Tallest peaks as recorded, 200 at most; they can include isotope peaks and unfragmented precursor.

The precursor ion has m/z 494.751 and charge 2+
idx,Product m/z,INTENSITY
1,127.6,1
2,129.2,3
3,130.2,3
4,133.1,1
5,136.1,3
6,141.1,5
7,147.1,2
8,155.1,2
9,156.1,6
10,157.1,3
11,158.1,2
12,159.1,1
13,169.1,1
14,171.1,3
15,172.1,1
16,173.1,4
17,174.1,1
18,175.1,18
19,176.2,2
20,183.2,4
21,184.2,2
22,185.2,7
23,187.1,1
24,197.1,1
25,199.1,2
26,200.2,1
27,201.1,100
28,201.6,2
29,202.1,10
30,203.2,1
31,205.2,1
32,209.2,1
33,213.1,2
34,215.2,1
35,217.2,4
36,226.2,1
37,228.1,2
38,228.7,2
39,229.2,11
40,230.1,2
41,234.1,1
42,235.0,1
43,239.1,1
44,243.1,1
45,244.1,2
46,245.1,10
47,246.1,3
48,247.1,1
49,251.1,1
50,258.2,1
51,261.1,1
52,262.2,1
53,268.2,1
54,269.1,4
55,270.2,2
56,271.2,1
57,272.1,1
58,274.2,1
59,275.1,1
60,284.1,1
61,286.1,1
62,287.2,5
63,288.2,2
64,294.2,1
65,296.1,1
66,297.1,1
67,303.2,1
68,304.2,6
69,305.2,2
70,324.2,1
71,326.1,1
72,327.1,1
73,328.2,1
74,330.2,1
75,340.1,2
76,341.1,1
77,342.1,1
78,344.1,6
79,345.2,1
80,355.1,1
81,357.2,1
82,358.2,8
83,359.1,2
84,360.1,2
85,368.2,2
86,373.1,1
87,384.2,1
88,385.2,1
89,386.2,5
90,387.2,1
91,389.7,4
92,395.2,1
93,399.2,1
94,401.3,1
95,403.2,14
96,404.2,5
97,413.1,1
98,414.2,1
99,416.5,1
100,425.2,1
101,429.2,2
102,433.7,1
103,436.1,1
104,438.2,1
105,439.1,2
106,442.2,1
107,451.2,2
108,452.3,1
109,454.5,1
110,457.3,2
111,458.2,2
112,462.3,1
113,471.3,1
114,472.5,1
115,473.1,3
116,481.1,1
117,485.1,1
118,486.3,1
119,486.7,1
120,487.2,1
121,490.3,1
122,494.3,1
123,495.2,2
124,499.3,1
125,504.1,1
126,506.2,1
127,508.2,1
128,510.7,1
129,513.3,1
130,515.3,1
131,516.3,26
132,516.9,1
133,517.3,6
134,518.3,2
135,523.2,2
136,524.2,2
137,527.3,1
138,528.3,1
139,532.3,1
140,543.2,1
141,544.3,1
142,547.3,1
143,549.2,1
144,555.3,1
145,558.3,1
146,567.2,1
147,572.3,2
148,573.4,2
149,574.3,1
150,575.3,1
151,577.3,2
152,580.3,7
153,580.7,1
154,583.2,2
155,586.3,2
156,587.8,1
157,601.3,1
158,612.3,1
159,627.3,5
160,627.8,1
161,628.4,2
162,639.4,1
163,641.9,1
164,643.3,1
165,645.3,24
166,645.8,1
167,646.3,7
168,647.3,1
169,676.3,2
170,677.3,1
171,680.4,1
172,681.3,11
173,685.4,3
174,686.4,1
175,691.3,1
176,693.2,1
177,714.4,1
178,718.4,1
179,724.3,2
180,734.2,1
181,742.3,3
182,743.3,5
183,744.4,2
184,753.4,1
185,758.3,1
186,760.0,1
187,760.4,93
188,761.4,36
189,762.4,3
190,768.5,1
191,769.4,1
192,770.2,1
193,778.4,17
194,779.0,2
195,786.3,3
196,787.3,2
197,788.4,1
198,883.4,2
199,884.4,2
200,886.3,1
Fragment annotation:
| m/z | ion |
|---|---|
| 175.1 | y1 +R |
| 304.2 | y2 +E |
| 403.2 | y3 +V |
| 516.3 | y4 +L |
| 645.3 | y5 +E |
| 760.4 | y6 +D |
| 229.2 | b2 +DI |
| 344.1 | b3 +D |
| 473.1 | b4 +E |
| 685.4 | b6 +LV |
| 287.2 | y2-NH3 |
| 386.2 | y3-NH3 |
| 627.3 | y5-H2O |
| 742.3 | y6-H2O |
| 743.3 | y6-NH3 |
| 201.1 | a2 |
| 387.2 | y3-NH3 iso1 |
| 404.2 | y3 iso1 |
| 686.4 | b6 iso1 |
| 744.4 | y6-NH3 iso1 |
| 761.4 | y6 iso1 |
Candidates, best first:
1) DIDELVER | 0.99
PTMs: none | Intensity explained: 52% | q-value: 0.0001

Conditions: The sample originates from Trichodesmium erythraeum IMS101. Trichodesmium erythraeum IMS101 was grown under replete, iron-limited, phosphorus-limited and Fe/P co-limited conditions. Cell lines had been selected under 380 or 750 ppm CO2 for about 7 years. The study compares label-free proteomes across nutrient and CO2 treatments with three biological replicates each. Experimental condition: strain: IMS101. Digested with trypsin. Data were collected on Orbitrap Fusion. Fragments were measured at unit resolution, so match them within 0.5 m/z.